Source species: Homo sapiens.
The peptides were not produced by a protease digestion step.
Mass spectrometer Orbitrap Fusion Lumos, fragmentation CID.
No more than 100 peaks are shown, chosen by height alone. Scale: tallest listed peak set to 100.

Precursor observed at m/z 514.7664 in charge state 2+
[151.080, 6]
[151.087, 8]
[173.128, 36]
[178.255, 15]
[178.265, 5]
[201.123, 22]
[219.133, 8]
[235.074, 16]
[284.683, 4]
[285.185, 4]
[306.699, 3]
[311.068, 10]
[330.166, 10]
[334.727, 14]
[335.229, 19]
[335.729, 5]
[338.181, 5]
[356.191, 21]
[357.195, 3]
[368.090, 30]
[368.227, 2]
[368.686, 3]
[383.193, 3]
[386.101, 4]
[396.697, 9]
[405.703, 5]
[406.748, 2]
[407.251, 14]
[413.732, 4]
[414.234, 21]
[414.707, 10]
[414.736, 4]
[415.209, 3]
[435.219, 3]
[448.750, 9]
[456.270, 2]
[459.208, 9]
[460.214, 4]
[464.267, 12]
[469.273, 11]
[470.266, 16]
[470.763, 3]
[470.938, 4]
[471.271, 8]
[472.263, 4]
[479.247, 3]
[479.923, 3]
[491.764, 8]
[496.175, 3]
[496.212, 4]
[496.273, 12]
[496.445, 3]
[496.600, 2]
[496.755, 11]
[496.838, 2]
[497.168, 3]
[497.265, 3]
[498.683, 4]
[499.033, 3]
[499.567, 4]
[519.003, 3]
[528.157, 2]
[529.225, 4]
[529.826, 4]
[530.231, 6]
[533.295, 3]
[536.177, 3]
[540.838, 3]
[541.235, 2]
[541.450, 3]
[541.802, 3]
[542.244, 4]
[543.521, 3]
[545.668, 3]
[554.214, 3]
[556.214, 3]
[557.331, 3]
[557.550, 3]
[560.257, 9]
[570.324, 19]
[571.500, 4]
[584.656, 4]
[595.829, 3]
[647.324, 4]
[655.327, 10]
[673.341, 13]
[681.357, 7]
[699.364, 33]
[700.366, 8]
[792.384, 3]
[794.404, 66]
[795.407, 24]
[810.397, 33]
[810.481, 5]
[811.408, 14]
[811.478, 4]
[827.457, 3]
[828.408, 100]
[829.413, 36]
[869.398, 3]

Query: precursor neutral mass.
Computed: 1027.518 Da. Method: (m/z − 1.00728) × 2.

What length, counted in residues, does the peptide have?
The peptide is 9 residues long.

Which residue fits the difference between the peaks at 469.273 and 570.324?
Between the peaks lies a gap of 101.051, matching threonine (T), for which the residue mass is 101.048.

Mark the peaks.
| m/z | ion |
|---|---|
| 173.128 | a2 |
| 201.123 | b2 |
| 219.133 | y2 |
| 330.166 | b3 |
| 338.181 | y3-18 |
| 356.191 | y3 |
| 357.195 | y3 iso1 |
| 396.697 | b7-18^2+ |
| 405.703 | b7^2+ |
| 414.707 | y7^2+ |
| 415.209 | y7^2+ iso1 |
| 459.208 | b4 |
| 460.214 | b4 iso1 |
| 469.273 | y4 |
| 542.244 | b5-18 |
| 560.257 | b5 |
| 570.324 | y5 |
| 655.327 | b6-18 |
| 673.341 | b6 |
| 681.357 | y6-18 |
| 699.364 | y6 |
| 700.366 | y6 iso1 |
| 792.384 | b7-18 |
| 810.397 | b7 |
| 811.408 | b7 iso1 |
| 828.408 | y7 |
| 829.413 | y7 iso1 |

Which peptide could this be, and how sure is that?
SLEETLHTV
Conf.: 0.99

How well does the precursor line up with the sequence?
Calculated m/z: 514.7666; error: -0.3 ppm.